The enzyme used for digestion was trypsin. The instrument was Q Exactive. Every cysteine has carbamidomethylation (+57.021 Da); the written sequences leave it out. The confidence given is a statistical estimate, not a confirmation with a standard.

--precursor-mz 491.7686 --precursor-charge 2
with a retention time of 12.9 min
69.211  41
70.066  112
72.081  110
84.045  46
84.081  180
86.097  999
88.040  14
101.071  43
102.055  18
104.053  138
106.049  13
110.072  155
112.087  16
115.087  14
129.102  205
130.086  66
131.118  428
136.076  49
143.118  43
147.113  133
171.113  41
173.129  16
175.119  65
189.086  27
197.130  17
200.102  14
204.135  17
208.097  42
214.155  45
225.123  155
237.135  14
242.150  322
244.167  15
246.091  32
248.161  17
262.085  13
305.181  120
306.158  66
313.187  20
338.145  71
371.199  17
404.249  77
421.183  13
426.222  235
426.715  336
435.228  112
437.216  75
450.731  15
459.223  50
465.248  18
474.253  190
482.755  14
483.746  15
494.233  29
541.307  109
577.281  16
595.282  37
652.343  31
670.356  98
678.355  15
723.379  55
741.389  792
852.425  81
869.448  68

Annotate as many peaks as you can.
[(147.113, "y1"), (248.161, "y2"), (305.181, "y3"), (404.249, "y4"), (541.307, "y5"), (670.356, "y6"), (741.389, "y7"), (371.199, "y7^2"), (869.448, "y8"), (435.228, "y8^2"), (242.150, "b2"), (313.187, "b3"), (678.355, "b6"), (129.102, "y1-H2O"), (130.086, "y1-NH3"), (652.343, "y6-H2O"), (723.379, "y7-H2O"), (852.425, "y8-NH3"), (426.222, "y8-H2O^2"), (426.715, "y8-NH3^2"), (225.123, "b2-NH3"), (214.155, "a2"), (200.102, "internal-QA"), (237.135, "internal-HV"), (338.145, "internal-AEH"), (437.216, "internal-AEHV"), (72.081, "immonium V"), (84.045, "immonium E-H2O"), (84.081, "immonium K-NH3"), (86.097, "immonium L/I"), (101.071, "immonium Q"), (102.055, "immonium E"), (110.072, "immonium H")]

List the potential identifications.
* LQAEHVGTK, probability 99%

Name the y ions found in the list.
y1, y2, y3, y4, y5, y6, y7 and y8.

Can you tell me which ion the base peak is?
The identity of the m/z 86.097 peak is immonium L/I: the immonium ion of leucine or isoleucine.

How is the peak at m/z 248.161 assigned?
The peak at m/z 248.161 is the ion y2, which here means the last 2 residues (TK), charge 1+.

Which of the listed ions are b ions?
b2, b3 and b6.